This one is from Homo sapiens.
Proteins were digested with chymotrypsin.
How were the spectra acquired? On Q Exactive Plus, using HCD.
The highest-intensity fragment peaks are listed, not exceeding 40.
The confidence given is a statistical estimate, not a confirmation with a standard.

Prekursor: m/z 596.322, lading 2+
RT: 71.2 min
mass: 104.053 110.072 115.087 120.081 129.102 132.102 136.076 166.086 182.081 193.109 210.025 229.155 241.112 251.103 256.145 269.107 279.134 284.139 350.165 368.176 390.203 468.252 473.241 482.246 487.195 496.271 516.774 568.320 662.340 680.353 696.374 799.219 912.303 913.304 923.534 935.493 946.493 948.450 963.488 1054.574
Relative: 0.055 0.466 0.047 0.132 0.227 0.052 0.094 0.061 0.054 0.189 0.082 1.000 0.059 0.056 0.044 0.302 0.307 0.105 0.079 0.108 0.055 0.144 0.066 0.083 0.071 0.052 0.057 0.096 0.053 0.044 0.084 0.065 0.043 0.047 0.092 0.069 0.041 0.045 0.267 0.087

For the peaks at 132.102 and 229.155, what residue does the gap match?
Difference 97.053, in line with proline (P) (residue mass 97.053).

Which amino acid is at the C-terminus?
Leucine or isoleucine [L/I].

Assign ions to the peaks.
229.155 [y2], 110.072 [imm(H)], 269.107 [b2], 963.488 [b8], 368.176 [b3], 284.139 [int PW], 923.534 [y8], 1054.574 [y9], 696.374 [y6], 482.246 [b8++], 350.165 [b3-H2O], 935.493 [a8], 473.241 [b8-H2O++], 241.112 [a2], 104.053 [imm(M)], 662.340 [b6-H2O], 496.271 [b4], 132.102 [y1], 256.145 [int PW-CO], 680.353 [b6]

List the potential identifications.
HMVKPSPWPL
Posterior probability: 99%

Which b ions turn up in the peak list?
b2, b3, b4, b6 and b8.

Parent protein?
Cytochrome c oxidase subunit 3 (MT-CO3, P00414), residues 9 to 18.

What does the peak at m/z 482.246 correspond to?
m/z 482.246 = b8++; the first 8 residues (HMVKPSPW), charge 2+.